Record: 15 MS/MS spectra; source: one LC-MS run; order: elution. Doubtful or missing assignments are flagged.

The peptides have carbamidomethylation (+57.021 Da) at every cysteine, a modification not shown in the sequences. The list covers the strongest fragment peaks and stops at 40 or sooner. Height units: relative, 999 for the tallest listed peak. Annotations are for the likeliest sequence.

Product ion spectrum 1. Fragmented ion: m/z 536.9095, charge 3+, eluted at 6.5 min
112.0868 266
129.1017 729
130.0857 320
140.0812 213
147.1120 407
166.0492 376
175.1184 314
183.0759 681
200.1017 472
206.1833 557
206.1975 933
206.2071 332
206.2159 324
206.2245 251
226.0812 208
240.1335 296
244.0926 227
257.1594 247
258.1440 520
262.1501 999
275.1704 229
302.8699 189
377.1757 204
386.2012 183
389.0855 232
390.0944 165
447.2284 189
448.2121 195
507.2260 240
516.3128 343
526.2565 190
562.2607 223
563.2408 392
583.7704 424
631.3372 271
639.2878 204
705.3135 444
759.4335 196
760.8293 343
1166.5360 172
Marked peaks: y1 +K (147.1120), y2 +Q (275.1704), y4 +LQ (516.3128), y5 +D (631.3372), y6 +K (759.4335), y8^2 +M[+31.9898]E (526.2565), y9 +D (1166.5360), y9^2 (583.7704), y11^2 +NE (705.3135), b2 +AQ (200.1017), y1-H2O (129.1017), y1-NH3 (130.0857), y2-H2O (257.1594), y2-NH3 (258.1440), y3-NH3 (386.2012), y10-H2O^2 (639.2878), y12-NH3^2 (760.8293), b2-NH3 (183.0759)
Match: AQNEDM[+31.9898]EKDLQQK
Confidence in the match: high, 85%

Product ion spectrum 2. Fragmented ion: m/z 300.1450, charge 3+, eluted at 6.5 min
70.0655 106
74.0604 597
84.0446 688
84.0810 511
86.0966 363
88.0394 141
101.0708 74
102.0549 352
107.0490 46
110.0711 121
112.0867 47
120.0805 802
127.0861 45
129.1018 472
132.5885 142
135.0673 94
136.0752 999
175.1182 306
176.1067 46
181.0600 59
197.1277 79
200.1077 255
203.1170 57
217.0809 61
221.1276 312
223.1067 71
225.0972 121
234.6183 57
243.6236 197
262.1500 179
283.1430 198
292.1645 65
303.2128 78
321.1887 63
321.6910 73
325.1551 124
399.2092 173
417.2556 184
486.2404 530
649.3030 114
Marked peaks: y1 +R (175.1182), y2 +S (262.1500), y3 +H (399.2092), y3^2 (200.1077), y4 +S (486.2404), y4^2 (243.6236), y5 +Y (649.3030), y5^2 (325.1551), y4-H2O^2 (234.6183), a1 (74.0604), a2 (221.1276), internal SH (225.0972), immonium H (110.0711), immonium R-NH3 (112.0867), immonium F (120.0805), immonium Y (136.0752)
Match: TFYSHSR picked at isotope +1
Confidence in the match: very high, 99%

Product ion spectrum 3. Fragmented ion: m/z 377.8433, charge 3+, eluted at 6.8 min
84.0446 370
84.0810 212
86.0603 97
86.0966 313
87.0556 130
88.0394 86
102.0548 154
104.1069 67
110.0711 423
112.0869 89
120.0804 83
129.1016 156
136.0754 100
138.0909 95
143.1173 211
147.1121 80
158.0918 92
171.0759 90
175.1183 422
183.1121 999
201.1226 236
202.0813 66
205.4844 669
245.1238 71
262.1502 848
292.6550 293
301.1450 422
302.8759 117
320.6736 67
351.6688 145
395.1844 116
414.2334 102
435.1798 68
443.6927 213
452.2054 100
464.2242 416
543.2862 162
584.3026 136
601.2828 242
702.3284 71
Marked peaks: y1 +R (175.1183), y2 +S (262.1502), y3 +W[+15.9949] (464.2242), y4 +H (601.2828), y4^2 (301.1450), y5 +T (702.3284), y5^2 (351.6688), y6^2 +S (395.1844), y7^2 +N (452.2054), y1-NH3 (158.0918), y2-NH3 (245.1238), y7-NH3^2 (443.6927), a1 (102.0548), a2 (201.1226), internal NS (202.0813), immonium E-H2O (84.0446), immonium N (87.0556), immonium H (110.0711), immonium R-NH3 (112.0869)
Match: EVNSTHW[+15.9949]SR
Confidence in the match: moderate, 75%

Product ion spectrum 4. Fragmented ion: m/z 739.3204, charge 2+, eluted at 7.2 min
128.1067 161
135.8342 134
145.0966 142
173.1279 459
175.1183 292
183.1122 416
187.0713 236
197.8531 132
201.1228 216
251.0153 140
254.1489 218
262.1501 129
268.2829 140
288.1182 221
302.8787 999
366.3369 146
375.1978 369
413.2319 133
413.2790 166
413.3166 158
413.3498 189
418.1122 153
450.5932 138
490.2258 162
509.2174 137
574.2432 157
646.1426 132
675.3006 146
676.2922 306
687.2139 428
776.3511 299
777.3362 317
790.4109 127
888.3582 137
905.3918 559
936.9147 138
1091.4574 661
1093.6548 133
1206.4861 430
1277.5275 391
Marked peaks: y1 +R (175.1183), y3 +AE (375.1978), y4 +D (490.2258), y6 +GQ[+0.9840] (676.2922), y7 +T (777.3362), y8 +Q (905.3918), y10 +GE (1091.4574), y11 +D (1206.4861), y12 +A (1277.5275), b2 +VT (201.1228), b2-H2O (183.1122), b3-H2O (254.1489), a2 (173.1279), internal AD (187.0713), internal TAD (288.1182)
Match: VTADGEQTGQ[+0.9840]DAER
Confidence in the match: moderate, 75%
Not ruled out: VTADGEQ[+0.9840]TGQDAER (very low, 20%)
Positional isomers that this scan does not fully resolve.

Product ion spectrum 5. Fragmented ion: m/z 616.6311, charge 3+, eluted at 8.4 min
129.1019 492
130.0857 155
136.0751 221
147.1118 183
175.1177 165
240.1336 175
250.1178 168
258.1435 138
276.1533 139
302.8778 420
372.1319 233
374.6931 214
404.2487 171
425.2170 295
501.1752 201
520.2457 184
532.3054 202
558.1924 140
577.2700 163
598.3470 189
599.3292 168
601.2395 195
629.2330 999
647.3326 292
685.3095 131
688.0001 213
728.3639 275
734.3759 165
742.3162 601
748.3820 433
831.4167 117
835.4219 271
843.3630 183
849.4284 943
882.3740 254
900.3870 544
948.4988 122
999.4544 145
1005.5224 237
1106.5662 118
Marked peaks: y1 +K (147.1118), y2 +E (276.1533), y3 +K (404.2487), y4 +Q (532.3054), y5 +D (647.3326), y6 +T (748.3820), y6^2 (374.6931), y7 +T (849.4284), y7^2 (425.2170), y8 +V (948.4988), y9 +G (1005.5224), y10 +T (1106.5662), b3 +M[+15.9949]AH[+15.9949] (372.1319), b4 +E (501.1752), b5 +G (558.1924), b6 +A (629.2330), b7 +L (742.3162), b8 +T (843.3630), b9 +G (900.3870), b10 +V (999.4544), y1-H2O (129.1019), y1-NH3 (130.0857), y2-H2O (258.1435), y7-H2O (831.4167), b9-H2O (882.3740), a6 (601.2395)
Match: M[+15.9949]AH[+15.9949]EGALTGVTTDQKEK
Confidence in the match: moderate, 75%

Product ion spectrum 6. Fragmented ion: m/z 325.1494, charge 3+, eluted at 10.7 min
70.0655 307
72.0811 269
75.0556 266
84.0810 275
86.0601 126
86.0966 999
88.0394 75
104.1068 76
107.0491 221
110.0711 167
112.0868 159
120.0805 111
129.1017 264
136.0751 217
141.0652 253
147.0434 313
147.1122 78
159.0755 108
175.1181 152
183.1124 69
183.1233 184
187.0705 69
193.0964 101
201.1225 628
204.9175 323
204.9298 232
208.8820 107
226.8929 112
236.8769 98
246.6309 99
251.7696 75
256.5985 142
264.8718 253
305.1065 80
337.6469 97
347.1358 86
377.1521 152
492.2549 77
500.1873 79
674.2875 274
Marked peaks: no assignments
Match: no confident match

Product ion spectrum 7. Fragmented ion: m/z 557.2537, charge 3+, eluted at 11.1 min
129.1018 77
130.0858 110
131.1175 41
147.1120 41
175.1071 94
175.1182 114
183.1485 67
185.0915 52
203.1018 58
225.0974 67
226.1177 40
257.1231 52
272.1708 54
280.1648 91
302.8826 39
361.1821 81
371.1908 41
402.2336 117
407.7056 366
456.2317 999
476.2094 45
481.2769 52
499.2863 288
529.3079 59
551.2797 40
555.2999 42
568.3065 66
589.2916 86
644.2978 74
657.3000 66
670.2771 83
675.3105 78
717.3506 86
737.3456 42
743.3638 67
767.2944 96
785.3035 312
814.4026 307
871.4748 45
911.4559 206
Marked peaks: y1 +K (147.1120), y4 +PGT (402.2336), y5 +P (499.2863), b2 +HS (225.0974), b6 (670.2771), b7 +D (785.3035), y1-H2O (129.1018), y1-NH3 (130.0858), y5-H2O (481.2769), b7-H2O (767.2944)
Match: HSQTTDDP[+15.9949]LCPPGTK
Confidence in the match: very low, 35%

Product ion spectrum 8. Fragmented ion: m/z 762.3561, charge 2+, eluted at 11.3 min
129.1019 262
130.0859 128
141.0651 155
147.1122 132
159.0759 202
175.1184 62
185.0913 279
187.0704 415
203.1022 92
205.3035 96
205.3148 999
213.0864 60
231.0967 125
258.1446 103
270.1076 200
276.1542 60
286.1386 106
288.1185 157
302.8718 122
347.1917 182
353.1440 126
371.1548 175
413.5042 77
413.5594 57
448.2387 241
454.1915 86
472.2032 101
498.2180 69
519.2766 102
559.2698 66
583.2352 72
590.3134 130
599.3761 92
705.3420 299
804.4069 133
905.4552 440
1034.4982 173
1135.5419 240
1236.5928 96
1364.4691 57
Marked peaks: y1 +K (147.1122), y2 +E (276.1542), y3 +A (347.1917), y4 +T (448.2387), y5 +A (519.2766), y6 +A (590.3134), y7 +D (705.3420), y8 +V (804.4069), y9 +T (905.4552), y10 +E (1034.4982), y11 +T (1135.5419), y12 +T (1236.5928), b2 +GE (187.0704), b3 +T (288.1185), y1-H2O (129.1019), y1-NH3 (130.0859), y2-H2O (258.1446), y11-H2O^2 (559.2698), b3-H2O (270.1076), b4-H2O (371.1548), b5-H2O (472.2032), a2 (159.0759), internal TT-H2O (185.0913), internal TT (203.1022), internal ET-H2O (213.0864), internal ET (231.0967), internal VDA (286.1386)
Match: GETTTETVDAATAEK
Confidence in the match: moderate, 75%

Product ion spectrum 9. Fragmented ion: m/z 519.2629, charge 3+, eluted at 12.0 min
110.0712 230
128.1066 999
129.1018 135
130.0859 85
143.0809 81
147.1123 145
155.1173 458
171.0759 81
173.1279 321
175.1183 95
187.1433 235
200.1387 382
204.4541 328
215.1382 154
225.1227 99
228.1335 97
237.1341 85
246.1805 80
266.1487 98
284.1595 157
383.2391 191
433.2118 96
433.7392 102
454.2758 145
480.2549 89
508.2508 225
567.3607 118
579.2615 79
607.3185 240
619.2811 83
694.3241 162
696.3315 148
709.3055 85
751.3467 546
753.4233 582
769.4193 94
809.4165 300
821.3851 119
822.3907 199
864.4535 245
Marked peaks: y1 +K (147.1123), y7^2 (433.2118), y9^2 +EY (579.2615), y1-H2O (129.1018), y1-NH3 (130.0859), b2-NH3 (225.1227)
Match: QLREYQDLM[+15.9949]NTK picked at isotope +1
Confidence in the match: low, 40%

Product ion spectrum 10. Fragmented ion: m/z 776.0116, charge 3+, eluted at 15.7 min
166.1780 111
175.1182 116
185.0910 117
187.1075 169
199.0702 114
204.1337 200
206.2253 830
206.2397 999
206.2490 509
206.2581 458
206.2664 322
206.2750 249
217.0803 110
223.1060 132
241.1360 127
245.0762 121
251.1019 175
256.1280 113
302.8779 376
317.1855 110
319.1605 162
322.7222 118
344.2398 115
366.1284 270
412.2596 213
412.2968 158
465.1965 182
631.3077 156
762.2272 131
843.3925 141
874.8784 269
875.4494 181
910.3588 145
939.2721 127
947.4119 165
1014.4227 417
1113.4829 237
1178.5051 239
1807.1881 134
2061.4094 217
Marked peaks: y2 +GK (204.1337), y3 +D (319.1605), y9 (1014.4227), y10 +V (1113.4829), y17^2 (874.8784), b2 +VS (187.1075), b4 +YD (465.1965), y8-NH3 (910.3588)
Match: VSYDLGSGM[+15.9949]TSVVSNQNHN[+0.9840]DGK
Confidence in the match: low, 40%
Not ruled out: VSYDLGSGM[+15.9949]TSVVSNQN[+0.9840]HNDGK (very low, 20%); VSYDLGSGM[+15.9949]TSVVSNQ[+0.9840]NHNDGK (very low, 20%); VSYDLGSGM[+15.9949]TSVVSN[+0.9840]QNHNDGK (very low, 10%)
Positional isomers that this scan does not fully resolve.

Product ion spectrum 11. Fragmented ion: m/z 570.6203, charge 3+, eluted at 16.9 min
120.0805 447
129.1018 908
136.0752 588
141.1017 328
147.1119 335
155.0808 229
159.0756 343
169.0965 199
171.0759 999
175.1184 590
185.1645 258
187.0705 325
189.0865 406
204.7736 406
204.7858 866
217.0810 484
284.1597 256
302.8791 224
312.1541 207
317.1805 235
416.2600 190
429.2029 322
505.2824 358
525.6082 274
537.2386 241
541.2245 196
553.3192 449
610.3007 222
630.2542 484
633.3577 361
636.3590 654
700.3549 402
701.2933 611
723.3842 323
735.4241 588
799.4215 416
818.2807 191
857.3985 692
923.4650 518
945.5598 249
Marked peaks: y1 +R (175.1184), y3 +QL (416.2600), y4 +H (553.3192), y5 +M[+15.9949] (700.3549), y6 +V (799.4215), y8^2 +PL (505.2824), b2 +AP (169.0965), b7 (701.2933), y5-CH4SO (636.3590), y6-CH4SO (735.4241), y8-CH4SO (945.5598), a2 (141.1017), internal PGVM[+15.9949]DN (630.2542)
Match: APGVM[+15.9949]DNPLVM[+15.9949]HQLR
Confidence in the match: very low, 35%
Not ruled out: AP[+15.9949]GVMDNPLVM[+15.9949]HQLR (very low, 5%)
Positional isomers that this scan does not fully resolve.

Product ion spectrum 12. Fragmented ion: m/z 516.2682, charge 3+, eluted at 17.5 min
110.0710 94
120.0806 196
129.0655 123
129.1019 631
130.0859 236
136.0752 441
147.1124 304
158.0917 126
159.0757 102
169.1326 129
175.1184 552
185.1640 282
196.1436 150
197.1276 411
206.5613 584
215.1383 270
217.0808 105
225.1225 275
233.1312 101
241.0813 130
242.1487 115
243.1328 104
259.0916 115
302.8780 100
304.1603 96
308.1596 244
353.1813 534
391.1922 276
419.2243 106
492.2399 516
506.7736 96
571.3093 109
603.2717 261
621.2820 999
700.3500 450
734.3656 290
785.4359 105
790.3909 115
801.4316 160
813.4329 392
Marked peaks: y1 +R (175.1184), y2 +E (304.1603), y3 +S (391.1922), y4 +T (492.2399), y5 +E (621.2820), y6 +I (734.3656), b5 (571.3093), b6 +E (700.3500), b7 +L (813.4329), y1-NH3 (158.0917), y5-H2O (603.2717), a7 (785.4359)
Match: KLAEQ[+0.9840]ELIETSER
Confidence in the match: high, 95%

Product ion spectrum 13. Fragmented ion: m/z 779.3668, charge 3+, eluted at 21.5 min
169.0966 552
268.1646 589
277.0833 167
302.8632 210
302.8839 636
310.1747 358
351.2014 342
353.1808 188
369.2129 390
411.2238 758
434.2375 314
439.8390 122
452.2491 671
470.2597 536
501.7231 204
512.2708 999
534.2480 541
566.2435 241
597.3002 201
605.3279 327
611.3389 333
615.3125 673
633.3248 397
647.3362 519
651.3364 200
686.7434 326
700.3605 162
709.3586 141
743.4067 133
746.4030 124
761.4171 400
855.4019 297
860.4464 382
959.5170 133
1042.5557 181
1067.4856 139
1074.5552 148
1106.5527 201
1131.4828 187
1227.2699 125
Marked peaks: y6 (534.2480), y7 +L (647.3362), y8 +V (746.4030), y9 +N (860.4464), y10 +V (959.5170), y11 +M[+15.9949] (1106.5527), b9^2 (501.7231), b10 +E (1131.4828), b10^2 (566.2435), y11-CH4SO (1042.5557), y20-H2O^2 (1067.4856)
Match: ALGMHETVM[+31.9898]EVM[+15.9949]VNVLGGGESK
Confidence in the match: very low, 30%
Not ruled out: ALGM[+31.9898]HETVMEVM[+15.9949]VNVLGGGESK (very low, 10%)
Positional isomers that this scan does not fully resolve.

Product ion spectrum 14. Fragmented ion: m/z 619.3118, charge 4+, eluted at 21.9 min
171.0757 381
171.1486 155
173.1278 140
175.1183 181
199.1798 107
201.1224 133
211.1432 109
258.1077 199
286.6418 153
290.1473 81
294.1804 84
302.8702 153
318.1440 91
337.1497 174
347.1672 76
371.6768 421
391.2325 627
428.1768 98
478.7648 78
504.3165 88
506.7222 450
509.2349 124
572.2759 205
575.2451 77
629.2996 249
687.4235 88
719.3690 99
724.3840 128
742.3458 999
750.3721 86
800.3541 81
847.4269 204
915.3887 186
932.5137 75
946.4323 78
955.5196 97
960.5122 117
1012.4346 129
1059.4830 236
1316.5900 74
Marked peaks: y1 +R (175.1183), y2 +D (290.1473), y3 +G (347.1672), y5 +PQ (572.2759), y5^2 (286.6418), y6 +G (629.2996), y7 +P[+15.9949] (742.3458), y7^2 (371.6768), y9 +GF (946.4323), y10 +P[+15.9949] (1059.4830), y13 +P[+15.9949]GS (1316.5900), b5-H2O (504.3165), a2 (171.1486), internal P[+15.9949]G (171.0757), internal PL (211.1432), internal P[+15.9949]GS (258.1077), internal P[+15.9949]GF (318.1440), internal P[+15.9949]GSP[+15.9949]G (428.1768), internal P[+15.9949]GPP[+15.9949]GA (509.2349), internal P[+15.9949]GSP[+15.9949]GF (575.2451)
Match: VVPLP[+15.9949]GPP[+15.9949]GAAGLP[+15.9949]GSP[+15.9949]GFP[+15.9949]GPQGDR
Confidence in the match: very low, 30%

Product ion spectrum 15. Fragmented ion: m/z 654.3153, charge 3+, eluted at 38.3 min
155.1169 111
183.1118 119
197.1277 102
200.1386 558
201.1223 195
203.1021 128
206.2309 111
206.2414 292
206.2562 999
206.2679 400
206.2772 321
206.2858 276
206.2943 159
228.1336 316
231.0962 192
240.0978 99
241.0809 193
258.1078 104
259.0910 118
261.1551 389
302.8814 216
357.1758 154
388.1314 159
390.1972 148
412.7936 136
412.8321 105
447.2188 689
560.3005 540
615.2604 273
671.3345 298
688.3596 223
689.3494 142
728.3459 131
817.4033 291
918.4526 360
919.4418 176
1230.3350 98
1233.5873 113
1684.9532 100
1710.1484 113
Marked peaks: y3 +GGK (261.1551), y4 +E (390.1972), y5 +G (447.2188), y6 +L (560.3005), y7 +Q (688.3596), y8 +E (817.4033), y9 +T (918.4526), y12 +SDL (1233.5873), b2 +NL (228.1336), b3 +Q[+0.9840] (357.1758), b5 +EE (615.2604), b6 +I (728.3459), y7-NH3 (671.3345), a2 (200.1386), internal IS-H2O (183.1118), internal IS (201.1223), internal TE-CO (203.1021), internal TE (231.0962), internal EQ-H2O (240.0978), internal Q[+0.9840]E-H2O (241.0809), internal EQ (258.1078), internal Q[+0.9840]E (259.0910), internal Q[+0.9840]EE (388.1314)
Match: NLQ[+0.9840]EEISDLTEQLGEGGK
Confidence in the match: high, 95%
Not ruled out: N[+0.9840]LQEEISDLTEQLGEGGK (very low, 5%)
Positional isomers that this scan does not fully resolve.

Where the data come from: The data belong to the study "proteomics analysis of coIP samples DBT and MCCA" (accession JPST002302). The specimen is from Mus musculus. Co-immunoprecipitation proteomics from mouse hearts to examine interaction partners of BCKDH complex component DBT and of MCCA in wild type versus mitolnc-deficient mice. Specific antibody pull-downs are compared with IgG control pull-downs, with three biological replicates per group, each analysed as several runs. Experimental condition: treatment: anti-MCCA antibody pull-down. Digestion protease: trypsin. The instrument in this experiment was Q Exactive; ions were fragmented by HCD.